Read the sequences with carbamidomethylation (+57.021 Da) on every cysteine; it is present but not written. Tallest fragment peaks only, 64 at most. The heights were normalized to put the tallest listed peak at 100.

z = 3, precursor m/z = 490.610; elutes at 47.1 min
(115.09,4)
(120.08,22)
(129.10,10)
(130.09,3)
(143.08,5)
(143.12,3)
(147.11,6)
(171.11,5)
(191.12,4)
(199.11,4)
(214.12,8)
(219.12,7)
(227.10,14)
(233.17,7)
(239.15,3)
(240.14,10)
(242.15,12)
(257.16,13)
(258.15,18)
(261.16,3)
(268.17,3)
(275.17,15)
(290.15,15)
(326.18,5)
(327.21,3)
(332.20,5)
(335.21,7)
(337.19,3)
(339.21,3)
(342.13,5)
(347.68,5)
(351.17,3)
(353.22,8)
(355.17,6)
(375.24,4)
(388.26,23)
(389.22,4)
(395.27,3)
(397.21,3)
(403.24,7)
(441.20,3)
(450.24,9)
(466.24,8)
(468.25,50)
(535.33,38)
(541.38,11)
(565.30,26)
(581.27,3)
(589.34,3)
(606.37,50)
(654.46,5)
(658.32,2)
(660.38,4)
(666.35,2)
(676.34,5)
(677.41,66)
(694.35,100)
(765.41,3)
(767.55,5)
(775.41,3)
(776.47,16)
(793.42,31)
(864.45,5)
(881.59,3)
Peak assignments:
mz,ion
147.11,y1
275.17,y2
388.26,y3
535.33,y4
268.17,y4^2
606.37,y5
677.41,y6
339.21,y6^2
776.47,y7
240.14,b2
353.22,b3
468.25,b4
565.30,b5
694.35,b6
347.68,b6^2
793.42,b7
397.21,b7^2
864.45,b8
129.10,y1-18
130.09,y1-17
257.16,y2-18
258.15,y2-17
589.34,y5-17
660.38,y6-17
335.21,b3-18
450.24,b4-18
676.34,b6-18
775.41,b7-18
666.35,a6
115.09,internal AA-28
143.08,internal AA
143.12,internal VA-28
171.11,internal VA
191.12,internal AF-28
199.11,internal PE-28
219.12,internal AF
227.10,internal PE
233.17,internal FL-28
242.15,internal LQ
261.16,internal FL
290.15,internal AAF
326.18,internal IDP
332.20,internal AFL
342.13,internal DPE
389.22,internal FLQ
403.24,internal AAFL
441.20,internal DPEV
120.08,Imm-F
Assignment: [Gln->pyro-Glu]-QKIDPEVAAFLQK, 99%
PTMs: cyclisation to pyroglutamate on the N-terminus | Calculated mass: 1468.7926 Da | Intensity explained: 90% | Cleavages seen: 11 of 12 | Protein's organism: Homo sapiens | Stretches of unproven order: Q1-K2

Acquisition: The material is from Homo sapiens. Proteins were proteolysed with trypsin. Peptide fragmentation: HCD.